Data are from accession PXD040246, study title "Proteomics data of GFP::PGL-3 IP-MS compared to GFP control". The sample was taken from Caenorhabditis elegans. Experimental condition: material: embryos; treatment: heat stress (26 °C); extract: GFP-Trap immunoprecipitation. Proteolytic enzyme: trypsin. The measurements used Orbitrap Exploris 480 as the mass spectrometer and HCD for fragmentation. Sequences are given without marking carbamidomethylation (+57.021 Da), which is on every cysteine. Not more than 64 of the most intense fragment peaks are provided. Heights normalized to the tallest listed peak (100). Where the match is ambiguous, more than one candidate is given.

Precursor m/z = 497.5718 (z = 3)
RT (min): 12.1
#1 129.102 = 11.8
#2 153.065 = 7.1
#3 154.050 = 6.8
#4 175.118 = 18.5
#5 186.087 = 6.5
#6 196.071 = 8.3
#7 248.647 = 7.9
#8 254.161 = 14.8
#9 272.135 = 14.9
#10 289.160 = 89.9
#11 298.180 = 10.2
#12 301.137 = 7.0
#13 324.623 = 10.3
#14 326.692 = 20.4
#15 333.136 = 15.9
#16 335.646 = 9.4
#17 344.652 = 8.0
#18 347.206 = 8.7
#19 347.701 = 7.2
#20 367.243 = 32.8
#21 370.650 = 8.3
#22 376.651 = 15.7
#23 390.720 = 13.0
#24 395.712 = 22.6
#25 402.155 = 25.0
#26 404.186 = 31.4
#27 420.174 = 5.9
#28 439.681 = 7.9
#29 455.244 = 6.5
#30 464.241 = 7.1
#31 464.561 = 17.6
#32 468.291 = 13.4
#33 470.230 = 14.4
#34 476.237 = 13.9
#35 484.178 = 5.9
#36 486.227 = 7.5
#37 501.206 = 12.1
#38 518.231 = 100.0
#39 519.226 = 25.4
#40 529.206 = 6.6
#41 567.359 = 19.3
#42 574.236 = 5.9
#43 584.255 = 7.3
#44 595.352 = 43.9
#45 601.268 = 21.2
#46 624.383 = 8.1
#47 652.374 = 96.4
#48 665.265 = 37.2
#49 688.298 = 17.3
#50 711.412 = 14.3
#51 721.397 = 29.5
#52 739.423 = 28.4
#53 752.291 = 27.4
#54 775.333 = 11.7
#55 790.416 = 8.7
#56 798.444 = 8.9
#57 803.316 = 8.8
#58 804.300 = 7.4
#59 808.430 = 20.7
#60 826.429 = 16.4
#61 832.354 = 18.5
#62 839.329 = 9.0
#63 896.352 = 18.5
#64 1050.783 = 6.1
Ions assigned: y1+ at 175.118, y2+ at 289.160, y3+ at 404.186, y4+ at 518.231, y5+ at 665.265, y5++ at 333.136, y6+ at 752.291, y6++ at 376.651, y7+ at 839.329, y7++ at 420.174, y8+ at 896.352, b2+ at 254.161, b3+ at 367.243, b4++ at 248.647, b5+ at 595.352, b5++ at 298.180, b6+ at 652.374, b6++ at 326.692, b8+ at 826.429, y2-NH3+ at 272.135, y4-NH3+ at 501.206, y5-CH4SO+ at 601.268, y5-CH4SO++ at 301.137, y5-NH3++ at 324.623, y6-CH4SO+ at 688.298, y6-CH4SO++ at 344.652, y7-CH4SO+ at 775.333, y8-CH4SO+ at 832.354, b7-H2O+ at 721.397, b8-H2O+ at 808.430, a5+ at 567.359, a6+ at 624.383, a8+ at 798.444, precursor-CH4SO+++ at 476.237
Call: RPIEVGSSM[+15.9949]NDNR - 99%
Modifications: oxidation on M9; Monoisotopic mass: 1489.6943 Da; Mass error: -0.5 ppm; Share of listed intensity explained: 71%; Bond coverage: 11 of 12; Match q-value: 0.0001; Source protein: YTH domain-containing protein (C15C6.3, Q9XVT2); Organism: Caenorhabditis elegans; Residues whose order the peaks leave open: R1-P2